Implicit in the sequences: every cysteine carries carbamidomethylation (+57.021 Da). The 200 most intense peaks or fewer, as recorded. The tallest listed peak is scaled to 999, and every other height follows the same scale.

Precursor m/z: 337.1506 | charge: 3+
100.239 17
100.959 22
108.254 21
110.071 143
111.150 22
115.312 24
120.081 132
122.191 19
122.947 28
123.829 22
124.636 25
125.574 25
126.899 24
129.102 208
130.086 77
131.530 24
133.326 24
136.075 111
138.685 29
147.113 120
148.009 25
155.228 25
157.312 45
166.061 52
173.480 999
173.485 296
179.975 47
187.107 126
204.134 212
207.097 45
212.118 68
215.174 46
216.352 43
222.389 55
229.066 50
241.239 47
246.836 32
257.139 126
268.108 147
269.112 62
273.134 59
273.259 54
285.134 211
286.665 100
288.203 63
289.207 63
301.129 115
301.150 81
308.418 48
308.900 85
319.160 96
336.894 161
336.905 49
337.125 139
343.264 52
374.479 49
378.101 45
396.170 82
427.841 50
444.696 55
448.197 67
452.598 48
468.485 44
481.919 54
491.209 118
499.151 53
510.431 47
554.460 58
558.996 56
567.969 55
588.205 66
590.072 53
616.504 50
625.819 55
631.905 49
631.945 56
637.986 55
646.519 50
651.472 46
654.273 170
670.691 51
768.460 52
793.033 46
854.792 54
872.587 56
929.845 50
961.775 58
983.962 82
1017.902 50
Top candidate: AFHYGDDGK [near certain, 99%]
PTMs: none | Calculated mass: 1008.4301 Da | Mass error: -0.1 ppm | Backbone bonds with an ion: 6 of 8 | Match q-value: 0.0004 | Species: Chlamydomonas reinhardtii | Observed mass: 1008.430 Da
Identified fragments:
147.113,y1
204.134,y2
319.160,y3
491.209,y5
654.273,y6
396.170,y7(2+)
129.102,y1-H2O
130.086,y1-NH3
187.107,y2-NH3
301.150,y3-H2O
448.197,internal-FHY
110.071,immonium H
120.081,immonium F
136.075,immonium Y

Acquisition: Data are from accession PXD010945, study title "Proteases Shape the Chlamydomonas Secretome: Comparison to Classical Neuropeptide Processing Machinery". Species: Chlamydomonas reinhardtii. Experimental condition: material: soluble secretome of mating gametes; extract: SDS-PAGE gel slice, tryptic digest. Proteins were cut into peptides with trypsin. Recorded with HCD fragmentation (instrument: Orbitrap Fusion).